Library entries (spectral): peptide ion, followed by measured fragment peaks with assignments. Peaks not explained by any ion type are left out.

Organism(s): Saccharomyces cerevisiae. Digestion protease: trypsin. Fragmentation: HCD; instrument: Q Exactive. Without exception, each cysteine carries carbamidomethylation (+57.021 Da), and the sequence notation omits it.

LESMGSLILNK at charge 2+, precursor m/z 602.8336
84.045	7	E-H2O immonium
84.081	10	K-NH3 immonium
86.097	100	L/I immonium
102.055	10	E immonium
129.102	18	y(1)-H2O
130.086	6	y(1)-NH3
147.112	14	y(1)
201.123	4	int(SL)
215.138	75	a(2)
243.133	46	b(2)
261.155	18	y(2)
312.153	10	b(3)-H2O
330.164	12	b(3)
371.226	4	int(GSLI)
374.238	18	y(3)
487.322	9	y(4)
744.460	23	y(7)
875.493	6	y(8)
962.532	29	y(9)
Probability correct: 99%

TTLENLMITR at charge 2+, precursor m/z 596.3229
84.045	12	E-H2O immonium
86.096	100	L/I immonium
102.055	7	E immonium
175.107	57	a(2)
175.120	21	y(1)
185.091	54	b(2)-H2O
187.143	24	int(TL-CO)
197.128	5	int(TL-H2O)
203.102	49	b(2)
215.138	31	int(TL)
228.132	6	int(NL)
243.133	25	int(LE)
244.092	6	int(EN)
259.141	8	y(2)-NH3
276.164	25	y(2)
298.176	34	b(3)-H2O
357.173	14	int(LEN)
389.253	34	y(3)
520.290	69	y(4)
633.370	35	y(5)
747.413	96	y(6)
858.447	10	y(7)-H2O
876.448	92	y(7)
989.535	78	y(8)
Probability correct: 99%